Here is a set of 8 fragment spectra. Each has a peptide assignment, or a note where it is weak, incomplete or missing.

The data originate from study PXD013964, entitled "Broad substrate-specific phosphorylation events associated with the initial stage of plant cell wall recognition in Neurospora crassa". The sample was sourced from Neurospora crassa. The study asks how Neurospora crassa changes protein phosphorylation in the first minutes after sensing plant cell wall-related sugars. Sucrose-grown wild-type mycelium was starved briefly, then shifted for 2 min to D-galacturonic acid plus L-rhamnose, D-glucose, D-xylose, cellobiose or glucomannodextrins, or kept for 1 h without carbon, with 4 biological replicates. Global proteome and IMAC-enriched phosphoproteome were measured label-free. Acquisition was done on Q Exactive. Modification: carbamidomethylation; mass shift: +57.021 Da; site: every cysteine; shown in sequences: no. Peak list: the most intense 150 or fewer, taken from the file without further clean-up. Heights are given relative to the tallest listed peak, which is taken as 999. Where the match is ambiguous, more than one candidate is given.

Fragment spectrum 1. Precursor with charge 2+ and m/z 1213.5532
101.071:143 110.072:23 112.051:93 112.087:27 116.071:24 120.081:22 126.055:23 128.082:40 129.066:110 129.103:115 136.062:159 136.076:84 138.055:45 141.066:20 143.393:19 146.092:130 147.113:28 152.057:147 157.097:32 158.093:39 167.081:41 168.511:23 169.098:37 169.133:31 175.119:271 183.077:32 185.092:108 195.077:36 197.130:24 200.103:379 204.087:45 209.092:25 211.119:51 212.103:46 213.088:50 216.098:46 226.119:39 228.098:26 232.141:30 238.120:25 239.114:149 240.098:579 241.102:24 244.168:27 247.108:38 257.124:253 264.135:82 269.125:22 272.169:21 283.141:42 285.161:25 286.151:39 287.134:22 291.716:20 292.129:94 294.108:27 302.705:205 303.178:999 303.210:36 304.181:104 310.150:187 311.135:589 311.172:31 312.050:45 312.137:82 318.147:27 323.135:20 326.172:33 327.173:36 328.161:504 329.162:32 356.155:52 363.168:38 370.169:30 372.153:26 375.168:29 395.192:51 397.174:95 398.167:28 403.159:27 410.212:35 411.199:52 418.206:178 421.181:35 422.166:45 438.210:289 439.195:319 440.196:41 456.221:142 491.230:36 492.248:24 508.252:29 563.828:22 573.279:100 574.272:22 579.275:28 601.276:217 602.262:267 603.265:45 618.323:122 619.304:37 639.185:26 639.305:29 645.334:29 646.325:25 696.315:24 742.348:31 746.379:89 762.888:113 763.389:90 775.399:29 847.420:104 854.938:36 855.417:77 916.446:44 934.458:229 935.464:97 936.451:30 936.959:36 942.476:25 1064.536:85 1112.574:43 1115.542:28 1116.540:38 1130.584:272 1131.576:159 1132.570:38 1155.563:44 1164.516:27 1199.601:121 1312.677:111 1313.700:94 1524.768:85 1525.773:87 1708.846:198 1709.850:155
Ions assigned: no ion series assigned
Best match: no peptide assigned

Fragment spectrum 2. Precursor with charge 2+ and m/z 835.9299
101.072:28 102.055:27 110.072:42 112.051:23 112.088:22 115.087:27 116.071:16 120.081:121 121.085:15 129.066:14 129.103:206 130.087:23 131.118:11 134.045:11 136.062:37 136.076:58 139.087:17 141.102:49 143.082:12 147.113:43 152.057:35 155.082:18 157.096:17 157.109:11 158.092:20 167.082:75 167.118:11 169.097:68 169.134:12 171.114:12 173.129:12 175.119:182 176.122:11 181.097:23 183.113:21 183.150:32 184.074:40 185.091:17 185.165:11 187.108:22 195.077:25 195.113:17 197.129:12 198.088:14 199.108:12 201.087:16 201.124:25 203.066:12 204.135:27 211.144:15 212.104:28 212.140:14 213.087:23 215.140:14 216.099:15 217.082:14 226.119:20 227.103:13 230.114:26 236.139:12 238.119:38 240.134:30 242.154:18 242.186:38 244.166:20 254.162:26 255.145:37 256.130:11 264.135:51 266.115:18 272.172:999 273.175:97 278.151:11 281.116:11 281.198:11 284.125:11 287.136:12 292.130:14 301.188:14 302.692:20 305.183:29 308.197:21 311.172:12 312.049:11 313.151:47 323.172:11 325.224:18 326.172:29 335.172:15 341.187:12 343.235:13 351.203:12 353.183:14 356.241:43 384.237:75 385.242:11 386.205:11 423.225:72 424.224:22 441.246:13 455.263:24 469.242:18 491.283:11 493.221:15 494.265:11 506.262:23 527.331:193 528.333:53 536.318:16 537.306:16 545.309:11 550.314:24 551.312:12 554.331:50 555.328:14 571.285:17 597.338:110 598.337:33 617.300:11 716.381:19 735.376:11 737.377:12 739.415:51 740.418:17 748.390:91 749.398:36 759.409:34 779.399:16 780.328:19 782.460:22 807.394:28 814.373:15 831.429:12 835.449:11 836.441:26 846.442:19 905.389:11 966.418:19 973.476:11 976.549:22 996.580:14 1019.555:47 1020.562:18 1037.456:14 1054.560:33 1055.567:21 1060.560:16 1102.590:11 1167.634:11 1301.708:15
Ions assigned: 175.119 [y1+ +R], 272.172 [y2+ +P], 597.338 [y5+ +PLD], 1019.555 [y9+], 779.399 [y13++], 242.186 [b2+ +LK], 343.235 [b3+ +T], 157.109 [y1-H2O+], 158.092 [y1-NH3+], 254.162 [y2-H2O+], 255.145 [y2-NH3+], 1102.590 [y10-H3PO4+], 325.224 [b3-H2O+], 554.331 [b5-H3PO4+], 976.549 [b9-H3PO4+], 537.306 [b10-H3PO4++], 1301.708 [b12-H3PO4+], 308.197 [internal-PPL], 326.172 [internal-PLD], 423.225 [internal-PPLD], 536.318 [internal-PLDPL], 101.072 [immonium Q], 112.088 [immonium R-NH3], 176.122 [y1+ 13C], 273.175 [y2+ 13C], 424.224 [internal-PPLD 13C], 555.328 [b5-H3PO4+ 13C], 598.337 [y5+ 13C], 1020.562 [y9+ 13C]
Best match: LKTQT[Phospho]PPLDPLDPR, probability 98%

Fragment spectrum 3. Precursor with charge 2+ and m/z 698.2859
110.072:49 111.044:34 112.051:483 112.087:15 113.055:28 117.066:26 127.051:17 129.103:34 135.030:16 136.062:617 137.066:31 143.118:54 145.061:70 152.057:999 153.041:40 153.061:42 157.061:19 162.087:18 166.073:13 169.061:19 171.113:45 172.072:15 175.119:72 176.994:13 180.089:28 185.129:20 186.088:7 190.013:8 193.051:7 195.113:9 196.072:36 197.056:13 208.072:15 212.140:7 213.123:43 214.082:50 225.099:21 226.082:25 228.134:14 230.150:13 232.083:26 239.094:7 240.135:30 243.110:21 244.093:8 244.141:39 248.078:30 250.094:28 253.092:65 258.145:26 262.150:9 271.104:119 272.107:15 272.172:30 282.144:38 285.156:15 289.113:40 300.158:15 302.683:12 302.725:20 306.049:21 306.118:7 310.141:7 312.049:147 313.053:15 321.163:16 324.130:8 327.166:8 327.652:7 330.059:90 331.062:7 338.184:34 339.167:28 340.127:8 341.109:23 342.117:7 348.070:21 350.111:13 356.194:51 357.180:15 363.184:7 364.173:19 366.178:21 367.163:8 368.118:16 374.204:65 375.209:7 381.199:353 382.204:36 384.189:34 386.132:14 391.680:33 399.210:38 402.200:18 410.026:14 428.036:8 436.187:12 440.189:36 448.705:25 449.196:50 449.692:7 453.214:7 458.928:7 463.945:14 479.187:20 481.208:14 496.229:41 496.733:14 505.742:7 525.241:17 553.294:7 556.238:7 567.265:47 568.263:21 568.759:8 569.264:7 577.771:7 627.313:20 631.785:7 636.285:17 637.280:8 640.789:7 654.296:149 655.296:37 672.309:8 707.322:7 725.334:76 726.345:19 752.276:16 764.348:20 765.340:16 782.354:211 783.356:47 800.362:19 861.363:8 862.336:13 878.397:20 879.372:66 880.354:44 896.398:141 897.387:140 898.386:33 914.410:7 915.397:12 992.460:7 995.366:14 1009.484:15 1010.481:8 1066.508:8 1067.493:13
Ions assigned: 175.119 [y1+ +R], 342.117 [y2+ +S[Phospho]], 479.187 [y3+ +H], 752.276 [y6+ +SAD], 880.354 [y8+ +GA], 145.061 [b2+ +GS], 289.113 [b4+ +SG], 402.200 [b5+ +L], 244.141 [y2-H3PO4+], 381.199 [y3-H3PO4+], 496.229 [y4-H3PO4+], 567.265 [y5-H3PO4+], 654.296 [y6-H3PO4+], 725.334 [y7-H3PO4+], 782.354 [y8-H3PO4+], 862.336 [y8-H2O+], 391.680 [y8-H3PO4++], 896.398 [y9-H3PO4+], 448.705 [y9-H3PO4++], 1009.484 [y10-H3PO4+], 1066.508 [y11-H3PO4+], 127.051 [b2-H2O+], 214.082 [b3-H2O+], 271.104 [b4-H2O+], 384.189 [b5-H2O+], 556.238 [b7-NH3+], 117.066 [a2+], 374.204 [a5+], 240.135 [internal-SGL-H2O], 243.110 [internal-NGA], 258.145 [internal-SGL], 285.156 [internal-GLN], 324.130 [internal-ADH], 356.194 [internal-LNGA], 110.072 [immonium H], 112.087 [immonium R-NH3], 272.107 [b4-H2O+ 13C], 375.209 [a5+ 13C], 382.204 [y3-H3PO4+ 13C], 568.263 [y5-H3PO4+ 13C], 569.264 [y5-H3PO4+ 13C2], 655.296 [y6-H3PO4+ 13C], 726.345 [y7-H3PO4+ 13C], 783.356 [y8-H3PO4+ 13C], 897.387 [y9-H3PO4+ 13C], 898.386 [y9-H3PO4+ 13C2], 1010.481 [y10-H3PO4+ 13C]
Best match: GSSGLNGASADHS[Phospho]R, probability 99%

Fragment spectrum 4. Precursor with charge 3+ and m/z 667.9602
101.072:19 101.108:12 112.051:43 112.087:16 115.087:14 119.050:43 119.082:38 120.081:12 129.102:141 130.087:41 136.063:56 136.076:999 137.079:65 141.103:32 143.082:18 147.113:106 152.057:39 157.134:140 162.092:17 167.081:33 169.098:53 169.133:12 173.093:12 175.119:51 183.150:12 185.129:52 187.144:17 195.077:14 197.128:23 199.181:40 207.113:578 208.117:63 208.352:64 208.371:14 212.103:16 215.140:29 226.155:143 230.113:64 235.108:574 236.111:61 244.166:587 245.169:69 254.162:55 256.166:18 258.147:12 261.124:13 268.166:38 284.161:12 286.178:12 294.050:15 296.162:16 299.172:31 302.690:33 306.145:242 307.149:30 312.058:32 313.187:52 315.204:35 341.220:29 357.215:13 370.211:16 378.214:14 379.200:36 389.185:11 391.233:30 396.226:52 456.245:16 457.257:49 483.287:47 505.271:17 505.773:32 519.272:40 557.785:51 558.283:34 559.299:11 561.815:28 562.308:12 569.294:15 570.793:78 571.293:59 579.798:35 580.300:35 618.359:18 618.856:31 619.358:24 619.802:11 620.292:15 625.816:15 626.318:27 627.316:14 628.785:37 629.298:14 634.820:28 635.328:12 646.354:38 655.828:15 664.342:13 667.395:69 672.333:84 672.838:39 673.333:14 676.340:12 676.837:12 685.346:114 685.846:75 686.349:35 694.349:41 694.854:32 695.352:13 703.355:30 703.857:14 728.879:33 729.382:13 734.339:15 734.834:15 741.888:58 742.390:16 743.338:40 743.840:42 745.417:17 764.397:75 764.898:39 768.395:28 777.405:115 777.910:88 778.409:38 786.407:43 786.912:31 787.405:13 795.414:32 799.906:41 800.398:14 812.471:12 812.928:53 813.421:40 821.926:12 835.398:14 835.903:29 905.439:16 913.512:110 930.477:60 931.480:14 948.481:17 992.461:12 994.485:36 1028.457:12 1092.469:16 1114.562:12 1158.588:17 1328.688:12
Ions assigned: 147.113 [y1+ +K], 244.166 [y2+ +P], 235.108 [b2+ +YA], 306.145 [b3+ +A], 129.102 [y1-H2O+], 130.087 [y1-NH3+], 226.155 [y2-H2O+], 313.187 [y3-H3PO4+], 628.785 [y11-H3PO4++], 743.338 [y13-H3PO4++], 835.398 [y15-H3PO4++], 559.299 [b10-H2O++], 207.113 [a2+], 115.087 [internal-AA-CO], 143.082 [internal-AA], 157.134 [internal-AI-CO], 185.129 [internal-AI], 187.144 [internal-IT-CO], 197.128 [internal-IT-H2O], 212.103 [internal-TQ-H2O], 215.140 [internal-IT], 230.113 [internal-TQ], 254.162 [internal-PR], 256.166 [internal-AAI], 268.166 [internal-AIT-H2O], 286.178 [internal-AIT], 357.215 [internal-AAIT], 101.072 [immonium Q], 101.108 [immonium K], 112.087 [immonium R-NH3], 136.076 [immonium Y], 137.079 [immonium Y 13C], 208.117 [a2+ 13C], 236.111 [b2+ 13C], 245.169 [y2+ 13C], 307.149 [b3+ 13C], 743.840 [y13-H3PO4++ 13C]
Best match: YAAITQPRPHS[Phospho]GMTS[Phospho]PK, probability 75%; or YAAITQPRPHSGMT[Phospho]S[Phospho]PK, probability 20%
Too few site-determining ions to place the modification firmly.

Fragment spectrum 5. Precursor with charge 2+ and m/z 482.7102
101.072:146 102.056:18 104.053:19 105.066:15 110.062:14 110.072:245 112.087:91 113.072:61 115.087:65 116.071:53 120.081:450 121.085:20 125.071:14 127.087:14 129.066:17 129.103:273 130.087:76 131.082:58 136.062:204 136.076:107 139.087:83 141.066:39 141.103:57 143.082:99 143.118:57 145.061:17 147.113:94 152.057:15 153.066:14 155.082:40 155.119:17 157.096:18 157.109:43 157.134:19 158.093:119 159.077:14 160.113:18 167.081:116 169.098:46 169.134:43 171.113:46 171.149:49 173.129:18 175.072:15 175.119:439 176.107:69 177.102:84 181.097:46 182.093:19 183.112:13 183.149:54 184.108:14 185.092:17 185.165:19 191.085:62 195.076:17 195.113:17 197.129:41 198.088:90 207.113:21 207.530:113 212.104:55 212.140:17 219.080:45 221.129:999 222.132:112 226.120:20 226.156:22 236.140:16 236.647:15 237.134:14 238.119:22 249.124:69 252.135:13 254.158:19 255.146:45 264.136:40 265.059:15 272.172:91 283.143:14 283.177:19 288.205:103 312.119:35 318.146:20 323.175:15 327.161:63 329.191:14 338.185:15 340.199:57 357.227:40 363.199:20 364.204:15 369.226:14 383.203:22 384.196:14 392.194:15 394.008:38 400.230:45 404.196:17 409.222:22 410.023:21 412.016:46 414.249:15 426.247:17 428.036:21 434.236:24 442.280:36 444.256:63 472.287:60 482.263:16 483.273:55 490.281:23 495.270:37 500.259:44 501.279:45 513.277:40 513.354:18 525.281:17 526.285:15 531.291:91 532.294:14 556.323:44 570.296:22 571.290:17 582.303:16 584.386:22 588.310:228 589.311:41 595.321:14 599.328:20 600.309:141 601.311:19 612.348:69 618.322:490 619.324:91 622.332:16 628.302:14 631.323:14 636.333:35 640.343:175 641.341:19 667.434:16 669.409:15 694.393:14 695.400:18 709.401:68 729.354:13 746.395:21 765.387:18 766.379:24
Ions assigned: 175.119 [y1+ +R], 288.205 [y2+ +L], 249.124 [b2+ +TF], 157.109 [y1-H2O+], 158.093 [y1-NH3+], 357.227 [y3-H3PO4+], 444.256 [y4-H3PO4+], 531.291 [y5-H3PO4+], 618.322 [y6-H3PO4+], 765.387 [y7-H3PO4+], 383.203 [y7-H3PO4++], 318.146 [b3-H2O+], 221.129 [a2+], 112.087 [immonium R-NH3], 120.081 [immonium F], 121.085 [immonium F 13C], 222.132 [a2+ 13C], 532.294 [y5-H3PO4+ 13C], 619.324 [y6-H3PO4+ 13C]
Best match: TFSSSS[Phospho]LR, probability 35%; or TFSSS[Phospho]SLR, probability 30%; or TFS[Phospho]SSSLR, probability 20%; or TFSS[Phospho]SSLR, probability 15%
Too few site-determining ions to place the modification firmly.

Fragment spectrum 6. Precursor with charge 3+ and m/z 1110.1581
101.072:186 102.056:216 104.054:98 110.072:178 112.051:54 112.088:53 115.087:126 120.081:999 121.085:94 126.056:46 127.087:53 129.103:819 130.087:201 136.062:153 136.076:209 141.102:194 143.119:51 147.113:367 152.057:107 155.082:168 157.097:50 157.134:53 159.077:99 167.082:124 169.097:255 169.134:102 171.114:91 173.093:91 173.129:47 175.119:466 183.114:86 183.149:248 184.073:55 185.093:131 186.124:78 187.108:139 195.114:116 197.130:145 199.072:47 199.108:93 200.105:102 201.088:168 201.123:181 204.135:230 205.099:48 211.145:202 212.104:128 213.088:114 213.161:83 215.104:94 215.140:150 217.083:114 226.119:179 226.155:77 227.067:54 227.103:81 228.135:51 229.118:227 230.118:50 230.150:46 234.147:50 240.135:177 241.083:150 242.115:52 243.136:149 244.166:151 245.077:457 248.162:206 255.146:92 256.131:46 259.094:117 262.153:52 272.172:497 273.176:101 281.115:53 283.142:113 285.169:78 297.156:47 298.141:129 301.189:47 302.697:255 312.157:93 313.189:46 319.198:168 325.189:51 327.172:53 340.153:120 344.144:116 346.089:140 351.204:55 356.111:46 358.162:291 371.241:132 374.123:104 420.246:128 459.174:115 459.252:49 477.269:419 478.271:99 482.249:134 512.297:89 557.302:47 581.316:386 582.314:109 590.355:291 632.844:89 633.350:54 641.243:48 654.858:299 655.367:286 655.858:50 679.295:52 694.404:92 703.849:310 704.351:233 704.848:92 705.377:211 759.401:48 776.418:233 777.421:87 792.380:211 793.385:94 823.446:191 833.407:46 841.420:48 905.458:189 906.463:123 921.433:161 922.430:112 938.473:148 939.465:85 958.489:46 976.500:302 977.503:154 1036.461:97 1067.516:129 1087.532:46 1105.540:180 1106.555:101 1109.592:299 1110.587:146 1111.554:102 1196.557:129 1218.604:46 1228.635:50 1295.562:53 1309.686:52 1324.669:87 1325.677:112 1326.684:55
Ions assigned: 147.113 [y1+ +K], 248.162 [y2+ +T], 319.198 [y3+ +A], 420.246 [y4+ +T], 477.269 [y5+ +G], 590.355 [y6+ +I], 705.377 [y7+ +D], 776.418 [y8+ +A], 905.458 [y9+ +E], 976.500 [y10+ +A], 1105.540 [y11+ +E], 285.169 [b2+ +RQ], 679.295 [b5+ +QS[Phospho]V], 340.153 [b5++], 792.380 [b6+ +L], 921.433 [b7+ +E], 1036.461 [b8+ +D], 129.103 [y1-H2O+], 130.087 [y1-NH3+], 230.150 [y2-H2O+], 301.189 [y3-H2O+], 459.252 [y5-H2O+], 759.401 [y8-NH3+], 958.489 [y10-H2O+], 1087.532 [y11-H2O+], 482.249 [b4-H3PO4+], 581.316 [b5-H3PO4+], 694.404 [b6-H3PO4+], 823.446 [b7-H3PO4+], 938.473 [b8-H3PO4+], 1067.516 [b9-H3PO4+], 1196.557 [b10-H3PO4+], 212.104 [internal-GTA-H2O], 230.118 [internal-GTA], 344.144 [internal-LDD], 346.089 [internal-DDD], 356.111 [internal-EDE-H2O], 358.162 [internal-LED], 374.123 [internal-EDE], 459.174 [internal-LDDD], 101.072 [immonium Q], 102.056 [immonium E], 112.088 [immonium R-NH3], 478.271 [y5+ 13C], 582.314 [b5-H3PO4+ 13C], 777.421 [y8+ 13C], 793.385 [b6+ 13C], 906.463 [y9+ 13C], 922.430 [b7+ 13C], 939.465 [b8-H3PO4+ 13C], 977.503 [y10+ 13C], 1106.555 [y11+ 13C]
Best match: RQQS[Phospho]VLEDEELDELDDDLEAEADIGTATK via the M+1 peak, probability 99%

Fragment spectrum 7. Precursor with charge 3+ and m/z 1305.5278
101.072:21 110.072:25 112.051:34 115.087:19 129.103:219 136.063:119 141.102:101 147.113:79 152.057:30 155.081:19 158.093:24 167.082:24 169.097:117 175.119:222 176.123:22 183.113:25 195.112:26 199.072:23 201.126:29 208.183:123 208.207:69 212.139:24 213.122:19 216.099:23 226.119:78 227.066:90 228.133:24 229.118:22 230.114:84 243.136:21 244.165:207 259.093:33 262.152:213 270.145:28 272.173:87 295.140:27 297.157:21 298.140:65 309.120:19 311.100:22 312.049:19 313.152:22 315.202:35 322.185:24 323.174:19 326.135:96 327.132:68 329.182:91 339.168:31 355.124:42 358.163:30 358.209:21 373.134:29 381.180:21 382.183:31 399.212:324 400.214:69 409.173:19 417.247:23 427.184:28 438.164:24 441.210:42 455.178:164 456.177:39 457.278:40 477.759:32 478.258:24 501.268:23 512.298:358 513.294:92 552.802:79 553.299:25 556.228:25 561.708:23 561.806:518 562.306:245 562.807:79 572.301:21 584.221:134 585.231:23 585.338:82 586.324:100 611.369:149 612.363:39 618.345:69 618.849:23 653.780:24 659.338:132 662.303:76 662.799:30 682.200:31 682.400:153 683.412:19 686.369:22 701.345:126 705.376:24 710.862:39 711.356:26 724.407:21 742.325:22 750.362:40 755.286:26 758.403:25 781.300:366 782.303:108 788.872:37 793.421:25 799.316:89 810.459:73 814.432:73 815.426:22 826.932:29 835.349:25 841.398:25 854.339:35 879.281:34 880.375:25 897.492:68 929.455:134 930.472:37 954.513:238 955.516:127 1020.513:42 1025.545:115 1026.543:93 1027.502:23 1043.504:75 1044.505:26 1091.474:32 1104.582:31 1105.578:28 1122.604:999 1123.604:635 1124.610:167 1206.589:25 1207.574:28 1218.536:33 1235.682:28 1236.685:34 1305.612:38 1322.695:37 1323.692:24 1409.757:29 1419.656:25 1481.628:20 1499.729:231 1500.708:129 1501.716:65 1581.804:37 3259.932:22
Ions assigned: 175.119 [y1+ +R], 262.152 [y2+ +S], 399.212 [y3+ +H], 512.298 [y4+ +I], 611.369 [y5+ +V], 682.400 [y6+ +A], 810.459 [y7+ +Q], 897.492 [y8+ +S], 954.513 [y9+ +G], 477.759 [y9++], 1025.545 [y10+ +A], 1122.604 [y11+ +P], 561.806 [y11++], 1235.682 [y12+ +L], 618.345 [y12++], 1322.695 [y13+ +S], 1409.757 [y14+ +S], 705.376 [y14++], 1581.804 [y16+ +GD], 826.932 [y17++ +A], 358.209 [b3+ +KTQ], 457.278 [b4+ +V], 586.324 [b5+ +E], 701.345 [b6+ +D], 814.432 [b7+ +L], 929.455 [b8+ +D], 1043.504 [b9+ +N], 158.093 [y1-NH3+], 382.183 [y3-NH3+], 793.421 [y7-NH3+], 1104.582 [y11-H2O+], 552.802 [y11-H2O++], 212.139 [b2-H2O+], 213.122 [b2-NH3+], 755.286 [b13-H3PO4++], 141.102 [internal-PA-CO], 169.097 [internal-PA], 183.113 [internal-SL-H2O], 201.126 [internal-SL], 216.099 [internal-SQ], 226.119 [internal-PAG], 228.133 [internal-QV], 229.118 [internal-VE], 230.114 [internal-TQ], 243.136 [internal-IE], 313.152 [internal-PAGS], 329.182 [internal-TQV], 358.163 [internal-EDL], 373.134 [internal-EAGD], 441.210 [internal-PAGSQ], 101.072 [immonium Q], 110.072 [immonium H], 176.123 [y1+ 13C], 400.214 [y3+ 13C], 478.258 [y9++ 13C], 513.294 [y4+ 13C], 553.299 [y11-H2O++ 13C], 562.306 [y11++ 13C], 562.807 [y11++ 13C2], 612.363 [y5+ 13C], 618.849 [y12++ 13C], 683.412 [y6+ 13C], 815.426 [b7+ 13C], 930.472 [b8+ 13C], 955.516 [y9+ 13C], 1026.543 [y10+ 13C], 1044.505 [b9+ 13C], 1105.578 [y11-H2O+ 13C], 1123.604 [y11+ 13C], 1124.610 [y11+ 13C2], 1236.685 [y12+ 13C], 1323.692 [y13+ 13C]
Best match: KTQVEDLDNS[Phospho]S[Phospho]DDES[Phospho]DIEAGDSSLPAGSQAVIHSR via the M+2 peak, probability 95%

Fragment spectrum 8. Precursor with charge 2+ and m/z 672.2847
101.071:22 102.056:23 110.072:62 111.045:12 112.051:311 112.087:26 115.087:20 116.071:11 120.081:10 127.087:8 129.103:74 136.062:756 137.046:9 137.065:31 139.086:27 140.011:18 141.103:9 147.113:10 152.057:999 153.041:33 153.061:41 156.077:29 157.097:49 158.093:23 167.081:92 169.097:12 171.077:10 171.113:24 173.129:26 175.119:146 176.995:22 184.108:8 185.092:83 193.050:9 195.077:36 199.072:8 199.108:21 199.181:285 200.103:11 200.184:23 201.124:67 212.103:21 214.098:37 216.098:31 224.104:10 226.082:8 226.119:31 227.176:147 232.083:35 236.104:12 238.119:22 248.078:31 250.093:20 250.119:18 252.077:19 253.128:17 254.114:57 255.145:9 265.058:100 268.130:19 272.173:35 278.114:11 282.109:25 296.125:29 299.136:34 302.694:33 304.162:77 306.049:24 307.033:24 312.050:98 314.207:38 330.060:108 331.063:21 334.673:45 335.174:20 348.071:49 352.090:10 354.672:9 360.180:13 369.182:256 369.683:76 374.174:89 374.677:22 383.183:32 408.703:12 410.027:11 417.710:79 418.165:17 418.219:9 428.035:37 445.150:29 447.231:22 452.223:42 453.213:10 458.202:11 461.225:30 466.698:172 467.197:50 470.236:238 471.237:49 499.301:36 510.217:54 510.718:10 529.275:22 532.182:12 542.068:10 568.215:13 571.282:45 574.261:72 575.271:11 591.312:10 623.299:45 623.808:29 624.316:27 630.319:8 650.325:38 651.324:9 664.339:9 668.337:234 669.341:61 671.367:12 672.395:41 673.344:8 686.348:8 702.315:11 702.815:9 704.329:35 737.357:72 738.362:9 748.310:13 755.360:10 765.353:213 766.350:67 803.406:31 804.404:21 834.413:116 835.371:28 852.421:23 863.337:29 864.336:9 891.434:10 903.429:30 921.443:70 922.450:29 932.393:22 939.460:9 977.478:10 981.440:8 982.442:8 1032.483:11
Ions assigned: 175.119 [y1+ +R], 304.162 [y2+ +E], 568.215 [y4+ +PS[Phospho]], 227.176 [b2+ +II], 314.207 [b3+ +S], 158.093 [y1-NH3+], 470.236 [y4-H3PO4+], 571.282 [y5-H3PO4+], 668.337 [y6-H3PO4+], 748.310 [y6-H2O+], 334.673 [y6-H3PO4++], 932.393 [y8-H3PO4+], 466.698 [y8-H3PO4++], 510.217 [y9-H3PO4++], 199.181 [a2+], 623.299 [precursor-H3PO4++], 352.090 [internal-SPS[Phospho]], 102.056 [immonium E], 112.087 [immonium R-NH3], 200.184 [a2+ 13C], 335.174 [y6-H3PO4++ 13C], 467.197 [y8-H3PO4++ 13C], 471.237 [y4-H3PO4+ 13C], 510.718 [y9-H3PO4++ 13C], 623.808 [precursor-H3PO4++ 13C], 624.316 [precursor-H3PO4++ 13C2], 669.341 [y6-H3PO4+ 13C]
Best match: IISPS[Phospho]PTPS[Phospho]ER, probability 90%; or IIS[Phospho]PSPTPS[Phospho]ER, probability 5%
Too few site-determining ions to place the modification firmly.